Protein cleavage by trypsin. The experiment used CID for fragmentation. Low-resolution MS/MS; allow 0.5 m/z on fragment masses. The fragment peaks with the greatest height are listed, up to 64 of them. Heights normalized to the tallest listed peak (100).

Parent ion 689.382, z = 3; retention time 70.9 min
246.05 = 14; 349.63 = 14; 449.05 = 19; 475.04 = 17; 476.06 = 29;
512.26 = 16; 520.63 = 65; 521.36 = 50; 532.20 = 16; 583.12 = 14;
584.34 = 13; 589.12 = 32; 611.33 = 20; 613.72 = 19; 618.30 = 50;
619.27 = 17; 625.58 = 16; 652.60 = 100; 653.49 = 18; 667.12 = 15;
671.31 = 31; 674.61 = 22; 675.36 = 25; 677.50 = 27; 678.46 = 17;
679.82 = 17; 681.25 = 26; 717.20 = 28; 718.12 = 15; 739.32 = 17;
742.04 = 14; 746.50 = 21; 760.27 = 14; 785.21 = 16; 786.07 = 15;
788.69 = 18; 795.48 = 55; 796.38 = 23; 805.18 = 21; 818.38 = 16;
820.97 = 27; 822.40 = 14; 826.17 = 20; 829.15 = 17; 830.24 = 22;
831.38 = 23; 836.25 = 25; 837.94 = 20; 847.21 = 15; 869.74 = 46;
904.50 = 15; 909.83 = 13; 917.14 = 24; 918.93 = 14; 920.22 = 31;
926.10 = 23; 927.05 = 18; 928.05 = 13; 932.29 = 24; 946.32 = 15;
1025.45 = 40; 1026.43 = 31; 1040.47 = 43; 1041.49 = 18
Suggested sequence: IIAATIENAQPILQIDN[Deamidated]AR via the M+1 peak (fairly high, 90%)
Mods: deamidation on N17; Chemical formula: C90H153N25O30; Calculated mass: 2064.1215 Da; Backbone bonds with an ion: 10 of 18; Neutral mass: 2065.124 Da (M+1 peak); Stretches of unproven order: A3-I6, N8-A9, P11-I12, D16-N17, A18-R19
Interpreted peaks:
* 246.05 = y2
* 476.06 = y4
* 589.12 = y5
* 717.20 = y6
* 830.24 = y7
* 1040.47 = y9
* 520.63 = y9++
* 677.50 = y12++
* 742.04 = y13++
* 920.22 = y17++
* 449.05 = b9++
* 1025.45 = b10
* 618.30 = b12++
* 739.32 = b14++
* 795.48 = b15++
* 718.12 = y6 isotope
* 1026.43 = b10 isotope
* 1041.49 = y9 isotope